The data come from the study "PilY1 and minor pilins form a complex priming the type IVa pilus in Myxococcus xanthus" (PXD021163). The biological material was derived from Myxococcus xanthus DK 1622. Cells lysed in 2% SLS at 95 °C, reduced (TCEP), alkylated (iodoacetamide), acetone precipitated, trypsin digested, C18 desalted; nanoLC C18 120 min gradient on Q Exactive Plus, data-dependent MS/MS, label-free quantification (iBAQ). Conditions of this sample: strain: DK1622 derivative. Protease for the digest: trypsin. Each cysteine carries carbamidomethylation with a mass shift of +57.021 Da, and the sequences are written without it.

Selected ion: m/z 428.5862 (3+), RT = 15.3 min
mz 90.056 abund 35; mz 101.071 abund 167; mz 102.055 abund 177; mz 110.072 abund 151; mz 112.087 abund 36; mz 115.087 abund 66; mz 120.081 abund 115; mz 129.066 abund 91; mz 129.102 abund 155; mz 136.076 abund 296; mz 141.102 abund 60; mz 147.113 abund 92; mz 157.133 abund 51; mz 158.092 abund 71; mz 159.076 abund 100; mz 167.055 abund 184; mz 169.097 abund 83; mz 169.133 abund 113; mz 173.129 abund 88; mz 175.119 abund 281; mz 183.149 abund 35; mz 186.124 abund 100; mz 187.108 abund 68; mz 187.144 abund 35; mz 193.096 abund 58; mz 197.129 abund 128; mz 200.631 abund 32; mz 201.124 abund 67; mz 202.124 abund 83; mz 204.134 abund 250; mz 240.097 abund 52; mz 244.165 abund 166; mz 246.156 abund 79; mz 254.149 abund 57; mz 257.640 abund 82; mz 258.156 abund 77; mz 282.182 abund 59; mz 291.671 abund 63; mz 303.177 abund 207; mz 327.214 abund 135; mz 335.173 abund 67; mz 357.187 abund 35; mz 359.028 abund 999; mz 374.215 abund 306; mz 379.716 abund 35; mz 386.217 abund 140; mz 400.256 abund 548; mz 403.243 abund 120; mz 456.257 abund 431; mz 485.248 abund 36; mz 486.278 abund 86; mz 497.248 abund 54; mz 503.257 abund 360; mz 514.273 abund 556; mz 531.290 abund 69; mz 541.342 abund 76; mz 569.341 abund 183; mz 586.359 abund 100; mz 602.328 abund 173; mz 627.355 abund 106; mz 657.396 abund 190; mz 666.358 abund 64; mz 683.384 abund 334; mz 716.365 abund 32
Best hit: RTQQIASVPVGK (firm)
Mods: none; Chemical formula: C55H98N18O17; Theoretical neutral mass: 1282.7357 Da; Error: +0.8 ppm; Matched intensity: 31%; Cleavages seen: 8 of 11; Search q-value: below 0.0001; Protein's organism: Myxococcus xanthus; Measured neutral mass: 1282.737 Da; Stretches of unproven order: R1-T2, S7-V8, P9-V10
Annotated peaks:
m/z 101.071: immonium Q
m/z 112.087: immonium R-NH3
m/z 129.102: y1-H2O
m/z 147.113: y1
m/z 186.124: y2-H2O
m/z 187.108: y2-NH3
m/z 200.631: y4^2+
m/z 204.134: y2
m/z 254.149: int. PVG
m/z 257.640: b4^2+
m/z 258.156: b2
m/z 386.217: b3
m/z 400.256: y4
m/z 486.278: a4
m/z 497.248: b4-NH3
m/z 514.273: b4
m/z 586.359: y6
m/z 627.355: b5
m/z 657.396: y7